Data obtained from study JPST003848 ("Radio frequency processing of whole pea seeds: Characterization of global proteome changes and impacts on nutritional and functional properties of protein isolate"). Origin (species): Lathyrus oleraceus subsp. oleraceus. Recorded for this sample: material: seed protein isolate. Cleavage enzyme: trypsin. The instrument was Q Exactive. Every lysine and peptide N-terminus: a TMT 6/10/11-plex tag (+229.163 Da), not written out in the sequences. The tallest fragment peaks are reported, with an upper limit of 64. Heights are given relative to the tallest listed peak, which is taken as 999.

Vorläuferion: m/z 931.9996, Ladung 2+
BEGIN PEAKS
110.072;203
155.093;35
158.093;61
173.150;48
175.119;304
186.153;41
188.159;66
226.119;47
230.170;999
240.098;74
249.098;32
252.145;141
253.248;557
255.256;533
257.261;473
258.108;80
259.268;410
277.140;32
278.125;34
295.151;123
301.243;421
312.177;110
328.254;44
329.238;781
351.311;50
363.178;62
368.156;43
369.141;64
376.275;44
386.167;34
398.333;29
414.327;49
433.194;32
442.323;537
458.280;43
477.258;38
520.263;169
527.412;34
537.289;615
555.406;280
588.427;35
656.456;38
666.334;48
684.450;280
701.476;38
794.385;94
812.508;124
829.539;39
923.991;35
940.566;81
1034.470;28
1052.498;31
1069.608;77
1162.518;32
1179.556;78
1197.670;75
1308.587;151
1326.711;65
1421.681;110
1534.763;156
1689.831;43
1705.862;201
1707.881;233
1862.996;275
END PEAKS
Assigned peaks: tag ion 230.170; b1 329.238; y4 537.289; b2 442.323; a1 301.243; y1 175.119; b3 555.406; b4 684.450; p 1862.996; imm(H) 110.072; y4-NH3 520.263; y12 1534.763; y10 1308.587; b5 812.508; y2-NH3 295.151; y11 1421.681; y2 312.177; y6 794.385; b6 940.566; internal EQ 258.108; y9 1179.556; b7 1069.608; b8 1197.670; internal EQ-H2O 240.098; b9 1326.711; internal PQH 363.178; y1-NH3 158.093; a2 414.327; y5 666.334; internal PQ 226.119; internal EQQ-H2O 368.156; a4 656.456; a3 527.412; internal EQQ 386.167; y9-NH3 1162.518; y8-NH3 1034.470
ID: VLLEQQEQEPQHR
Confidence: near certain, 99%
Other possibilities: -
Mods: only the fixed ones
Elemental formula: C77[13C]4H132N23[15N]O26
Calculated mass: 1861.9849 Da
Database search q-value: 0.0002
Order not fixed by the main ion series: P10-Q11